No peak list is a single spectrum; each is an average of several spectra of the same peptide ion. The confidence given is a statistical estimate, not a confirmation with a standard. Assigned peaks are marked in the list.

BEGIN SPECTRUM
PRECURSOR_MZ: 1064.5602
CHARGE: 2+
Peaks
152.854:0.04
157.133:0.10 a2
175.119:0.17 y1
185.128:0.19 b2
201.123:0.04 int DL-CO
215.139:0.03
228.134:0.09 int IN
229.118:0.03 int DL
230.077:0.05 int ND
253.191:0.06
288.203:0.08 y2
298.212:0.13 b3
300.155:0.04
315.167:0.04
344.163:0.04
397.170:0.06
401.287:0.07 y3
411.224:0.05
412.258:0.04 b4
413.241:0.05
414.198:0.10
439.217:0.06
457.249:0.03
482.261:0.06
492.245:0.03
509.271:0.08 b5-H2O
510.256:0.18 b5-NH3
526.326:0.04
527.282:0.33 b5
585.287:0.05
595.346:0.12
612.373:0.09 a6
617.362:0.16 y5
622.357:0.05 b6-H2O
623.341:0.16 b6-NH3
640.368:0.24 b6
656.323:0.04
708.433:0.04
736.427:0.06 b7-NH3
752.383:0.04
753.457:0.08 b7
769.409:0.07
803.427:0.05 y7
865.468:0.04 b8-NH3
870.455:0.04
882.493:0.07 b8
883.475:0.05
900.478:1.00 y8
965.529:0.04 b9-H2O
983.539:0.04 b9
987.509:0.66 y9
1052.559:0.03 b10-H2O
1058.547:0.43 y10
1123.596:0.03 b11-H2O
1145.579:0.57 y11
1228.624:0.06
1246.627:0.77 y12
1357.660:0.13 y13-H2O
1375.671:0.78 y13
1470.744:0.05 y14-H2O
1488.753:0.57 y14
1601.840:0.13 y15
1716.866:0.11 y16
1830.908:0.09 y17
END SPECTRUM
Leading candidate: ALINDLLETSASPGESEILR (confidence 99%)
Formula: C91H154N24O34
Monoisotopic mass: 2127.1059 Da
Share of listed intensity explained: 86%

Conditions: Organism(s): Escherichia coli. Note that fragmentation was by HCD.